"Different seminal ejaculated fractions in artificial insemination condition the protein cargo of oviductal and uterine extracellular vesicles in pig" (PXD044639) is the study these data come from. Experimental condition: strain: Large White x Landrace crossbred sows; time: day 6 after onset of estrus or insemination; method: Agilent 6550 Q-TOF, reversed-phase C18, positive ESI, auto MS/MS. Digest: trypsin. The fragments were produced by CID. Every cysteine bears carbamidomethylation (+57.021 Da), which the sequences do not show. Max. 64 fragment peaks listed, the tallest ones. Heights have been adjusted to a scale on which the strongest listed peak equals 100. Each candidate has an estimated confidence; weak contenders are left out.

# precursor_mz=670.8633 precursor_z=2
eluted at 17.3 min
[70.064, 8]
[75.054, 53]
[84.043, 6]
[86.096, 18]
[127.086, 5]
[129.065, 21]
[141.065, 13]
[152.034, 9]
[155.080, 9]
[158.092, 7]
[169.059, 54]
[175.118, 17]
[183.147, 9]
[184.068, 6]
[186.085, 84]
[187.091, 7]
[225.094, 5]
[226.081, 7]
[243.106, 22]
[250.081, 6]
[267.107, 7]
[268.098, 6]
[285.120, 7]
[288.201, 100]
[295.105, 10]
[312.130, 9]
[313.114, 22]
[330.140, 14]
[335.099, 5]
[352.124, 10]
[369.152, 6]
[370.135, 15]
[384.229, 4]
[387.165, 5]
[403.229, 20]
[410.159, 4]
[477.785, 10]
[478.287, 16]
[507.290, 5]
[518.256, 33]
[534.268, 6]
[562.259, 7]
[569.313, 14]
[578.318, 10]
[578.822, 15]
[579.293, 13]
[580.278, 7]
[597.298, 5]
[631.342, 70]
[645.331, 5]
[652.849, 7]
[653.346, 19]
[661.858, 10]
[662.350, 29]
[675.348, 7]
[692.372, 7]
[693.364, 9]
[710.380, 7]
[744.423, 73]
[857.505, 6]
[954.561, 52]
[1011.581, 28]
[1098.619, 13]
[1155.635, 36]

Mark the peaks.
70.064 (imm(P)), 84.043 (imm(Q-NH3)), 86.096 (imm(L/I)), 127.086 (int(GP-CO)), 155.080 (int(GP)), 158.092 (a2), 169.059 (b2-NH3), 175.118 (y1), 186.085 (b2), 187.091 (b2 iso1), 226.081 (b3-NH3), 243.106 (b3), 288.201 (y2), 312.130 (b4-H2O), 313.114 (b4-NH3), 330.140 (b4), 369.152 (b5-H2O), 370.135 (b5-NH3), 387.165 (b5), 403.229 (y3), 477.785 (y8++), 518.256 (y4), 569.313 (y11-H2O++), 578.318 (y11++), 579.293 (b7-H2O), 580.278 (b7-NH3), 597.298 (b7), 631.342 (y5), 661.858 (precursor-H2O++), 662.350 (precursor-NH3++), 692.372 (b8-H2O), 693.364 (b8-NH3), 710.380 (b8), 744.423 (y6), 857.505 (y7), 954.561 (y8), 1011.581 (y9), 1098.619 (y10), 1155.635 (y11)

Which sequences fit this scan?
GQGSGPILLDDLR [firm, 98%]

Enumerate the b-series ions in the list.
b2, b3, b4, b5, b7 and b8.